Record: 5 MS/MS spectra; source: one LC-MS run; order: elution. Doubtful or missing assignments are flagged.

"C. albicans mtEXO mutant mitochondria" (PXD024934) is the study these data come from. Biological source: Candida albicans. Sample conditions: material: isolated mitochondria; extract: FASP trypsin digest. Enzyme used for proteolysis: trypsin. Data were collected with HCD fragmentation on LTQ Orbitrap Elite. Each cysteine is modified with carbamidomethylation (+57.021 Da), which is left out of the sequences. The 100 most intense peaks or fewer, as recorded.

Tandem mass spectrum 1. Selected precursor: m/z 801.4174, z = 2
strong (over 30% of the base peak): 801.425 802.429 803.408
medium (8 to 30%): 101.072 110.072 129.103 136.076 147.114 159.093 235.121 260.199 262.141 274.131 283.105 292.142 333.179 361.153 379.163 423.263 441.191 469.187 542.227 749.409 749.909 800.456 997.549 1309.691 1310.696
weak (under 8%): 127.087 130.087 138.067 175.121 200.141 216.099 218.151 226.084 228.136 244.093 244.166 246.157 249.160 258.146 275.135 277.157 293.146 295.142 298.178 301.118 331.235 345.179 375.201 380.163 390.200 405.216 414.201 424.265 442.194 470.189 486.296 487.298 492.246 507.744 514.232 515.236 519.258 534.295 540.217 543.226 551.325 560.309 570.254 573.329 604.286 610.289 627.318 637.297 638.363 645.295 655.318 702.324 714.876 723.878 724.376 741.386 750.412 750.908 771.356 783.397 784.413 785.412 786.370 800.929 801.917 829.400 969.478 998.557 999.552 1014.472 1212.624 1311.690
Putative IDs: {"GPHPTNPGANAQQLAK with an M+1 precursor": "99%"}
Cleavages seen: 8 of 15
Observed mass: 1600.820 Da (M+1 peak)
Assignments:
101.072 Imm-Q
110.072 Imm-H
127.087 a2
129.103 y1-H2O
130.087 y1-NH3
147.114 y1
200.141 y2-H2O
218.151 y2
274.131 b3-H2O
275.135 b3-H2O isotope
292.142 b3
293.146 b3 isotope
331.235 y3
507.744 b11++
604.286 b6
714.876 y14-H2O++
723.878 y14++
724.376 y14++ isotope
829.400 b9
997.549 y10
998.557 y10 isotope
999.552 y10 2nd isotope
1014.472 b11
1309.691 y13
1310.696 y13 isotope
1311.690 y13 2nd isotope

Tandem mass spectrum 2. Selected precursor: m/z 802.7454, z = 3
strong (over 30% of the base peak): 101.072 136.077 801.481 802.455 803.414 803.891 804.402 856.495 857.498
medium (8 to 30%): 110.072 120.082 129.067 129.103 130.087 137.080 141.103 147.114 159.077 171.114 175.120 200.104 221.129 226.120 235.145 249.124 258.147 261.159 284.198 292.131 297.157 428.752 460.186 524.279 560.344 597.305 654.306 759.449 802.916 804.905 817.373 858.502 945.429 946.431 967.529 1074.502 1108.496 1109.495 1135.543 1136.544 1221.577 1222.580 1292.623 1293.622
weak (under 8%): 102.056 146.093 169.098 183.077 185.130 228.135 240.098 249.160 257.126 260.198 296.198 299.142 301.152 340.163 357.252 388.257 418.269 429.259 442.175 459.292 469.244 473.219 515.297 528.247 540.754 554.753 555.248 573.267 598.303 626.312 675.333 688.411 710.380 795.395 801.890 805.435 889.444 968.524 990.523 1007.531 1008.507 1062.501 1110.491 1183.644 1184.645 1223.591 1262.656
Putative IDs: {"GGMTHGLYQYLAQQPAQTAQIK with an M+2 precursor": "99%"}
Cleavages seen: 14 of 21
Observed mass: 2405.214 Da (M+2 peak)
Assignments:
101.072 Imm-Q
110.072 Imm-H
129.103 y1-H2O
130.087 y1-NH3
136.077 Imm-Y
137.080 Imm-Y isotope
147.114 y1
260.198 y2
297.157 int. QPA
301.152 int. AQT
388.257 y3
428.752 y8++
459.292 y4
469.244 int. PAQTA
473.219 b9++
554.753 b10++
560.344 y5
597.305 int. PAQTAQ
598.303 int. PAQTAQ isotope
626.312 a7
654.306 b7
688.411 y6
759.449 y7
817.373 b8
856.495 y8
857.498 y8 isotope
858.502 y8 2nd isotope
945.429 b9
946.431 b9 isotope
967.529 y9-NH3
968.524 y9-NH3 isotope
1108.496 b10
1109.495 b10 isotope
1110.491 b10 2nd isotope
1183.644 y11
1184.645 y11 isotope
1221.577 b11
1222.580 b11 isotope
1223.591 b11 2nd isotope
1292.623 b12
1293.622 b12 isotope

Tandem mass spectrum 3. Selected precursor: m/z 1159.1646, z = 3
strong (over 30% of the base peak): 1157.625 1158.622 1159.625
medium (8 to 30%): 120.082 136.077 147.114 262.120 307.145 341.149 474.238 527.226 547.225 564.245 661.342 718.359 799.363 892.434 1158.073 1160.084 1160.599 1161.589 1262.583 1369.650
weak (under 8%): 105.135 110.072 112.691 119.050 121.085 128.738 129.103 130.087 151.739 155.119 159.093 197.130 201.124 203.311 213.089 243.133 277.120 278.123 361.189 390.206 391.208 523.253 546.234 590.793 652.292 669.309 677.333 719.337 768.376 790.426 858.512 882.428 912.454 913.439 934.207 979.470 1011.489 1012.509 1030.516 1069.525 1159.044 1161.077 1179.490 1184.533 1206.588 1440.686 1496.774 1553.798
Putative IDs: {"FNVPTFQFDNSLNDYDEDEDYDLIQECK with an M+2 precursor": "50%", "FNVPTFQFDN(+0.98)SLNDYDEDEDYDLIQECK with an M+1 precursor": "20%", "FNVPTFQFDNSLN(+0.98)DYDEDEDYDLIQECK with an M+1 precursor": "15%", "none of these": "15%"}
Observed mass: 3474.472 Da (M+2 peak)
Assignments (first sequence):
120.082 Imm-F
129.103 y1-H2O
130.087 y1-NH3
136.077 Imm-Y
147.114 y1
262.120 b2
307.145 y2
361.189 b3
474.238 int. PTFQ
546.234 y4-H2O
547.225 y4-NH3
564.245 y4
677.333 y5

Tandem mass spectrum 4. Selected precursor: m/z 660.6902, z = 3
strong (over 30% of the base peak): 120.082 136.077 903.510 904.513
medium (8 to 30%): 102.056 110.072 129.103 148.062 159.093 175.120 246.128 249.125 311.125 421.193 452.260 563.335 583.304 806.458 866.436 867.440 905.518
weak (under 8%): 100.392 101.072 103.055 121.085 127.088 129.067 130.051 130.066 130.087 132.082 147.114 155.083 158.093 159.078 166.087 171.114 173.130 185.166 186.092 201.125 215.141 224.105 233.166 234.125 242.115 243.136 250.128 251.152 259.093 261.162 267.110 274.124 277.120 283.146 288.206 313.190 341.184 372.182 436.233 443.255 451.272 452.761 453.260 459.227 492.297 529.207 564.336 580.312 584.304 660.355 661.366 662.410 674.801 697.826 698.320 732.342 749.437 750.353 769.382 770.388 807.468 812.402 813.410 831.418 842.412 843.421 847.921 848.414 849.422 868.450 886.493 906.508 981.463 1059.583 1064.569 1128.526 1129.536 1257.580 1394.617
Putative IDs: {"CIFLESVAGVPGSVAGFLR with an M+1 precursor": "99%"}
Cleavages seen: 11 of 18
Observed mass: 1979.049 Da (M+1 peak)
Assignments:
101.072 int. AG-CO
102.056 Imm-E
120.082 Imm-F
121.085 Imm-F isotope
127.088 int. PG-CO
129.067 int. AG
155.083 int. PG
158.093 y1-NH3
171.114 int. VA
175.120 y1
215.141 int. LE-CO
224.105 int. PGS-H2O
233.166 int. IF-CO
242.115 int. PGS
243.136 int. LE
246.128 a2
261.162 int. IF
274.124 b2
288.206 y2
341.184 int. VPGS
421.193 b3
443.255 y9-H2O++
452.260 y9++
452.761 y9++ isotope
453.260 y9++ 2nd isotope
492.297 y4
563.335 y5
564.336 y5 isotope
660.355 precursor+++
662.410 y6
732.342 b6-H2O
749.437 y7
750.353 b6
806.458 y8
807.468 y8 isotope
831.418 b7-H2O
886.493 y9-NH3
903.510 y9
904.513 y9 isotope
905.518 y9 2nd isotope

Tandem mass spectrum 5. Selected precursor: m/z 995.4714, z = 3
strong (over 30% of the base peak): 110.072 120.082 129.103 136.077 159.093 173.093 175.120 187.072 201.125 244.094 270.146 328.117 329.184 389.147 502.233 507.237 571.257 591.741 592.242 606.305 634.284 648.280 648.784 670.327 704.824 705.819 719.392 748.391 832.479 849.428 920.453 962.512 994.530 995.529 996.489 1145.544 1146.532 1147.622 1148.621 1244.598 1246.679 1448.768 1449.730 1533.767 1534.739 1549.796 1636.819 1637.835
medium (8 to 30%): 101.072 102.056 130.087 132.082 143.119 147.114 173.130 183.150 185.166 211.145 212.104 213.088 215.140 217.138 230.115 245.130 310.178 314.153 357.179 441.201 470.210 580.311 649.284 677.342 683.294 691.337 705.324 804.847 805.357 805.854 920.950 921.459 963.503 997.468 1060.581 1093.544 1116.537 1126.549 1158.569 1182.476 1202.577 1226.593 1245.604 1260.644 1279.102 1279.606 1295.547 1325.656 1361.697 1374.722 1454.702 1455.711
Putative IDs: {"YHNMHAESPDLIMSLVNDFVVTCYK with an M+1 precursor": "99%"}
Cleavages seen: 10 of 24
Observed mass: 2983.392 Da (M+1 peak)
Assignments:
102.056 Imm-E
110.072 Imm-H
120.082 Imm-F
129.103 y1-H2O
130.087 y1-NH3
136.077 Imm-Y
147.114 y1
310.178 y2
470.210 y3
507.237 y8-H2O++
571.257 y4
591.741 b10++
592.242 b10++ isotope
648.280 b11++
648.784 b11++ isotope
649.284 b11++ 2nd isotope
670.327 y5
704.824 b12++
705.324 b12++ isotope
804.847 b14-H2O++
1145.544 y9
1182.476 b10
1226.593 y10-H2O
1244.598 y10
1245.604 y10 isotope
1295.547 b11